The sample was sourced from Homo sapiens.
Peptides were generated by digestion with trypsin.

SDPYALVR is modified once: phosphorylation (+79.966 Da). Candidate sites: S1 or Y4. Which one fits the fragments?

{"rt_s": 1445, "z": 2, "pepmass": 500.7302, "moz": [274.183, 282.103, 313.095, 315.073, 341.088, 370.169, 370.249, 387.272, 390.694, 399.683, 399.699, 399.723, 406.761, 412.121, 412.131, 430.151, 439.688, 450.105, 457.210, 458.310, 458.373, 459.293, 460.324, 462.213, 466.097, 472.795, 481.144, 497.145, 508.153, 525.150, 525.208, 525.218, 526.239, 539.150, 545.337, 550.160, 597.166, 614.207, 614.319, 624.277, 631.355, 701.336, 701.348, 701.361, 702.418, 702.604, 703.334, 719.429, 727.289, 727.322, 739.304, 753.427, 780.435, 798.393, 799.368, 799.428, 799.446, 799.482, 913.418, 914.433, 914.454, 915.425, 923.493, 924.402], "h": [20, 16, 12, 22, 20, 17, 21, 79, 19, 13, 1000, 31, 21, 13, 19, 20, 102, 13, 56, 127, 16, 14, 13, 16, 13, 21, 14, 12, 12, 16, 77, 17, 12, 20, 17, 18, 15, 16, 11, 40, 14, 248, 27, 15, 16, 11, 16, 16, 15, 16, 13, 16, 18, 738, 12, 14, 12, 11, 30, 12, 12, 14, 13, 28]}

The peptide is SDPY(ph)ALVR; the site is Y4. The fragment evidence, y6++ at 399.699, y5 at 701.336 and y6 at 798.393, agrees with Y4 but not with S1.

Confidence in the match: very strong
Peak assignments: [(274.183, "y2"), (282.103, "b3-H2O"), (313.095, "internal PY(ph)-CO"), (315.073, "internal Y(ph)A"), (341.088, "internal PY(ph)"), (370.249, "y3-NH3"), (387.272, "y3"), (399.699, "y6++"), (457.210, "y7++"), (458.310, "y4"), (525.208, "internal PY(ph)AL"), (624.277, "internal PY(ph)ALV"), (701.336, "y5"), (798.393, "y6"), (913.418, "y7")]